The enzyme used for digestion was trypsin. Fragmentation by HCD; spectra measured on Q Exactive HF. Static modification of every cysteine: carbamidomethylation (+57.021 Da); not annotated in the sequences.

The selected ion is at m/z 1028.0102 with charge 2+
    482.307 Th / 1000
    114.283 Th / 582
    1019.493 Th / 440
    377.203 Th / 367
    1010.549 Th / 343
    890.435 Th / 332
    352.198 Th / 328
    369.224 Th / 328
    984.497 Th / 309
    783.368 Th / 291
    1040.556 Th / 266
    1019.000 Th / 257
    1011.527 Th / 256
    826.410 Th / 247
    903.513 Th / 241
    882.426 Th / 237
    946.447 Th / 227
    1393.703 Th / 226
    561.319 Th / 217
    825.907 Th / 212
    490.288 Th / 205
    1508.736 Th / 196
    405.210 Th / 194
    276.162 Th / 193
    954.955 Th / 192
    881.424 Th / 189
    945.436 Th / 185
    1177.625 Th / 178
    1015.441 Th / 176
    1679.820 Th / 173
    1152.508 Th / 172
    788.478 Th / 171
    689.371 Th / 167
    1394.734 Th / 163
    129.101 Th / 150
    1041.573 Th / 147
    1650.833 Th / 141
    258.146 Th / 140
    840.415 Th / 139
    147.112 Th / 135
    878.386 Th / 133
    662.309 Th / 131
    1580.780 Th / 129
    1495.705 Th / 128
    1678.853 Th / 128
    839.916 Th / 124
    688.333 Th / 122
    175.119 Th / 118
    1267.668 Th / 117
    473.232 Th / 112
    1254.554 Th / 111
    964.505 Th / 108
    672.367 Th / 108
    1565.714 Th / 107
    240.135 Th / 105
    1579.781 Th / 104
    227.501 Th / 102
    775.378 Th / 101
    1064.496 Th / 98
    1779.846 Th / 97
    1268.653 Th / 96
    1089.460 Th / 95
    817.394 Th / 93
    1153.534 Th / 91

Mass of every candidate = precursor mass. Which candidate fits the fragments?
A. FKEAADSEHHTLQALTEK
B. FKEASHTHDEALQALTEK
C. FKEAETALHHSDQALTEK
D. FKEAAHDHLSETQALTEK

A fits best.

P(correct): 0.99
Marked peaks: parent-NH3(2+) = 1019.493, y3 = 377.203, b16(2+) = 890.435, internal HTL = 352.198, b14(2+) = 783.368, y9 = 1040.556, parent-H2O(2+) = 1019.000, y15(2+) iso1 = 826.410, y8 = 903.513, b17-NH3(2+) = 946.447, y12 = 1393.703, y5 = 561.319, y15(2+) = 825.907, y4 = 490.288, y13 = 1508.736, b3 = 405.210, b17(2+) = 954.955, b16-H2O(2+) = 881.424, y10 = 1177.625, b9 = 1015.441, b10 = 1152.508, y6 = 689.371, y1-H2O = 129.101, y15 = 1650.833, y2-H2O = 258.146, b15(2+) iso1 = 840.415, y1 = 147.112, b8 = 878.386, b6 = 662.309, y14 iso1 = 1580.780, b15(2+) = 839.916, y6-NH3 = 672.367, b14 = 1565.714, y14 = 1579.781, b16 = 1779.846, y15-NH3(2+) = 817.394